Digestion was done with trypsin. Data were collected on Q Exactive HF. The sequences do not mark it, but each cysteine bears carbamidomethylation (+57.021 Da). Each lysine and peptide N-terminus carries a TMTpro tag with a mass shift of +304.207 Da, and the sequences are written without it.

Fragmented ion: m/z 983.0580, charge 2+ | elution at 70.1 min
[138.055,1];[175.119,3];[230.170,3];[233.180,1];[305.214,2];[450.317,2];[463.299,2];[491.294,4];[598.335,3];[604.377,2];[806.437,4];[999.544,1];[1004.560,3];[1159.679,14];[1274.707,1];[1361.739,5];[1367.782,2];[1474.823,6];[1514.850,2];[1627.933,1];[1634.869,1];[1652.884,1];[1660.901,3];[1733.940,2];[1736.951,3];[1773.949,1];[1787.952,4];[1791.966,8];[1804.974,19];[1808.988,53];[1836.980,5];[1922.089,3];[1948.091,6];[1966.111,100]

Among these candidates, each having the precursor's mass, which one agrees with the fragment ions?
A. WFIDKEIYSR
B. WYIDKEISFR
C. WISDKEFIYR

Answer: C

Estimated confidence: 0.99
Ions assigned: 175.119 (y1) | 305.214 (tag ion) | 463.299 (a1) | 491.294 (b1) | 598.335 (y4) | 604.377 (b2) | 806.437 (b4) | 1159.679 (y6) | 1274.707 (y7) | 1361.739 (y8) | 1367.782 (b6) | 1474.823 (y9) | 1514.850 (b7) | 1627.933 (b8)